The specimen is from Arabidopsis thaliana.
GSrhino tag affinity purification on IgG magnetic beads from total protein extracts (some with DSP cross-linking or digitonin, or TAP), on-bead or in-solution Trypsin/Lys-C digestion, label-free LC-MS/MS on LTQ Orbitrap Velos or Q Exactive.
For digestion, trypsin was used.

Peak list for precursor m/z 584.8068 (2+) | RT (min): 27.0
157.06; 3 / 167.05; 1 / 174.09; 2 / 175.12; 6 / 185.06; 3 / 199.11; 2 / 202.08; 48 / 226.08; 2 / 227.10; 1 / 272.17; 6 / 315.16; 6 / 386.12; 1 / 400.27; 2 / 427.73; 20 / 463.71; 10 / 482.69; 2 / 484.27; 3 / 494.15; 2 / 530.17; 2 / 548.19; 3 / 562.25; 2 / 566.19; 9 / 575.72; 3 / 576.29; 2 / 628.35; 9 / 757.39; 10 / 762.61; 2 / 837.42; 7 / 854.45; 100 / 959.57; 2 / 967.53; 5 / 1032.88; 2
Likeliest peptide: SNLPENNKPR
Chance of being right: 0.99
Other candidates: n/a
Monoisotopic mass: 1167.5996 Da
Bonds covered: 7 of 9
Neutral mass: 1167.599 Da
Order taken from the database: S1-N2
Peak identities: 174.09 is a2+, 175.12 is y1+, 185.06 is b2-NH3+, 199.11 is internal PE-CO, 202.08 is b2+, 227.10 is internal PE, 272.17 is y2+, 315.16 is b3+, 400.27 is y3+, 427.73 is y7++, 484.27 is y8++, 576.29 is precursor-NH3++, 628.35 is y5+, 757.39 is y6+, 837.42 is y7-NH3+, 854.45 is y7+, 967.53 is y8+